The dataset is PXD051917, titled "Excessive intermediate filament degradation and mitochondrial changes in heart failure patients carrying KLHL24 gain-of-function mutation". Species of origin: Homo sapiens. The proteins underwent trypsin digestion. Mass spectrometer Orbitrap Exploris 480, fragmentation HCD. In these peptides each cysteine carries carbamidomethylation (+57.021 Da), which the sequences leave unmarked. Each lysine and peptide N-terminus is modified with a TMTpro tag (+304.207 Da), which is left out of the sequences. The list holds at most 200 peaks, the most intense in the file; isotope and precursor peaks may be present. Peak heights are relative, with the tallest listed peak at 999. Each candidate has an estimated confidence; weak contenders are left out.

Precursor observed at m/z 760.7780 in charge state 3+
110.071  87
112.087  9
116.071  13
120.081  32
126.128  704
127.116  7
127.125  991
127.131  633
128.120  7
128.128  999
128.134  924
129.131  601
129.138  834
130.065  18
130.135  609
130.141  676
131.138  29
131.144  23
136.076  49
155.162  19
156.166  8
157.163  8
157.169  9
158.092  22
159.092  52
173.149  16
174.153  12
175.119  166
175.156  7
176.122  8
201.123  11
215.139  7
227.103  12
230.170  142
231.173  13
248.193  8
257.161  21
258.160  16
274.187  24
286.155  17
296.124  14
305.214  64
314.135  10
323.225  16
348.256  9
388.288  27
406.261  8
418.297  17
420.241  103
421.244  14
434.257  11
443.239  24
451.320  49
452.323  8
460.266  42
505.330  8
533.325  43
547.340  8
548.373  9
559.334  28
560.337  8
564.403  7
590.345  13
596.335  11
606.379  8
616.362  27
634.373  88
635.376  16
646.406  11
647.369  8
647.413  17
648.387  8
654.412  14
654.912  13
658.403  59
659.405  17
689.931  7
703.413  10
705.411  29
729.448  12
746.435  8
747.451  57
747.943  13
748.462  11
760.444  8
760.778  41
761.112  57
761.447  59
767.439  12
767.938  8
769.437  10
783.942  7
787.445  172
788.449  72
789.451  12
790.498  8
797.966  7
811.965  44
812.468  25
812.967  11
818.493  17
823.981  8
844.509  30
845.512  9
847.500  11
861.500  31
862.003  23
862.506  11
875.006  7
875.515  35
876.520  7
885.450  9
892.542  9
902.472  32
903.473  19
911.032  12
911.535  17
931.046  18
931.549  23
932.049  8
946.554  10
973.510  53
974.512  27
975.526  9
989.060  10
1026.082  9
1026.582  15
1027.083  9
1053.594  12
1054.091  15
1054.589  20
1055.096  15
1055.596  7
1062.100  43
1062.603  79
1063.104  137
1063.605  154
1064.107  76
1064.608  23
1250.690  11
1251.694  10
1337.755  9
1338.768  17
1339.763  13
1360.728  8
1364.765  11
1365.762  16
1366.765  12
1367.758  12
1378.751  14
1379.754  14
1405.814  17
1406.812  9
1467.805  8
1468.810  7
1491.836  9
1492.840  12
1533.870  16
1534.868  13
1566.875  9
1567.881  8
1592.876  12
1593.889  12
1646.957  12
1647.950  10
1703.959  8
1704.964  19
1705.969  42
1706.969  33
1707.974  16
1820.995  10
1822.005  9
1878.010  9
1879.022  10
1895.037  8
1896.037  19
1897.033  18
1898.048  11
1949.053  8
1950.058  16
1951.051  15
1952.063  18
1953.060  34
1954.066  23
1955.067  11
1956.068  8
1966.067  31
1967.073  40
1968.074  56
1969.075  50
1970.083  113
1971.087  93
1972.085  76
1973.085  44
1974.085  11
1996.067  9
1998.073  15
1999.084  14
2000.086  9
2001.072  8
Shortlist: {"DLTIQKADEVVWVR": "almost certain, 99%"}
Chemical formula: C91[13C]14H172N22[15N]4O29
Calculated mass: 2279.3135 Da
Intensity explained: 77%
Backbone bonds with an ion: 13 of 13
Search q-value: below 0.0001
Protein match: Aspartate--tRNA ligase, cytoplasmic (DARS1, P14868)
Measured neutral mass: 2279.312 Da
Stretches of unproven order: none
Peaks accounted for:
y1 175.119
y2 274.187
y3 460.266
y4 559.334
y5 658.403
y6 787.445
y7 902.472
y8 973.510
y9 1405.814
y9^2+ 703.413
y10 1533.870
y10^2+ 767.439
y11 1646.957
y11^2+ 823.981
y13^2+ 931.046
b1 420.241
b2 533.325
b3 634.373
b4 747.451
b5 875.515
b6^2+ 654.412
b7^2+ 689.931
b9^2+ 811.965
b10^2+ 861.500
b11^2+ 911.032
y1-NH3 158.092
y2-NH3 257.161
y3-NH3 443.239
y6-H2O 769.437
y7-NH3 885.450
b3-H2O 616.362
b4-H2O 729.448
b10-NH3 1704.964
a2 505.330
a3 606.379
p^3+ 760.778
LT internal 215.139
VW-CO internal 258.160
VW internal 286.155
imm. R-NH3 112.087
imm. W 159.092
cleaved tag 305.214
tag reporter 126.128
tag reporter 127.125
tag reporter 127.131
tag reporter 128.128
tag reporter 128.134
tag reporter 129.131
tag reporter 129.138
tag reporter 130.135
tag reporter 130.141
tag reporter 131.138
tag reporter 131.144
y1 M+1 176.122
b1 M+1 421.244
y4 M+1 560.337
b3 M+1 635.376
b6^2+ M+1 654.912
y5 M+1 659.405
p^3+ M+1 761.112
p^3+ M+2 761.447
y10^2+ M+1 767.938
y6 M+1 788.449
y6 M+2 789.451
b9^2+ M+1 812.468
b9^2+ M+2 812.967
b10^2+ M+1 862.003
b10^2+ M+2 862.506
b5 M+1 876.520
y7 M+1 903.473
b11^2+ M+1 911.535
y13^2+ M+1 931.549
y13^2+ M+2 932.049
y8 M+1 974.512
y9 M+1 1406.812
y10 M+1 1534.868
y11 M+1 1647.950